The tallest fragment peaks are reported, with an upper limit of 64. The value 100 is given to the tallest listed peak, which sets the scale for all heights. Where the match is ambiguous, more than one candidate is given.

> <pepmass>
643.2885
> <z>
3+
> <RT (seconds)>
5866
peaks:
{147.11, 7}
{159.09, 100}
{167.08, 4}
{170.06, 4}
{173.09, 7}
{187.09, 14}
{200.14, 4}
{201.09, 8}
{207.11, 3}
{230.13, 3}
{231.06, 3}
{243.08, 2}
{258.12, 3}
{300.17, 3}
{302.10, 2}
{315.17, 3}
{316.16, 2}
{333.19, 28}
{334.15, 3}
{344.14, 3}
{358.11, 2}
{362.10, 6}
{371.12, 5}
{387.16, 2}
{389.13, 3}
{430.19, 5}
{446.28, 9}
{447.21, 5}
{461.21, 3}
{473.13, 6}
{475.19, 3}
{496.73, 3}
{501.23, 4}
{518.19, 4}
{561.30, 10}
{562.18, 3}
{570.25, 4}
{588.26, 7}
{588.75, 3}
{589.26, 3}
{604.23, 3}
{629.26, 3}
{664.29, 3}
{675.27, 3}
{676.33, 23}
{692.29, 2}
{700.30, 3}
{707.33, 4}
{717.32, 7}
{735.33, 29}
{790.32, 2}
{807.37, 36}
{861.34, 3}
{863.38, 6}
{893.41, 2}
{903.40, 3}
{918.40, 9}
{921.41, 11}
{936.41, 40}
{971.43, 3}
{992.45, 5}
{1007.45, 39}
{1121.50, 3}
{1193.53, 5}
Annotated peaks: 147.11 y1 | 333.19 y2 | 446.28 y3 | 561.30 y4 | 676.33 y5 | 807.37 y6 | 936.41 y7 | 1007.45 y8 | 1193.53 y9 | 200.14 b2 | 315.17 b3 | 430.19 b4 | 501.23 b5 | 588.26 b6 | 735.33 b7 | 921.41 b8 | 461.21 b8^2 | 992.45 b9 | 496.73 b9^2 | 1121.50 b10 | 316.16 y2-NH3 | 918.40 y7-H2O | 588.75 y9-NH3^2 | 570.25 b6-H2O | 717.32 b7-H2O | 903.40 b8-H2O | 707.33 a7 | 893.41 a8 | 173.09 int AE-CO | 201.09 int AE | 230.13 int WA-CO | 231.06 int DD | 258.12 int WA | 300.17 int LW | 302.10 int DDA | 334.15 int FW | 344.14 int DDL | 362.10 int MDD | 387.16 int WAE | 389.13 int DDAS | 475.19 int MDDL | 159.09 W immonium | 589.26 y9-NH3^2 iso1
Potential peptides:
- AKDDASFWAEMDDLWK | 0.99
PTMs: none; Precursor error: -1.1 ppm; Cleavages seen: 14 of 15; Species: Paracoccus denitrificans; Stretches of unproven order: A1-K2

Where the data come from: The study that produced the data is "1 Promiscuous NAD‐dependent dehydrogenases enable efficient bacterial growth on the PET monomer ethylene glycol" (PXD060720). The sample was obtained from Paracoccus denitrificans SD1. Sample conditions: material: cells. Protease used: trypsin. Fragmentation by HCD; spectra measured on Orbitrap Exploris 480.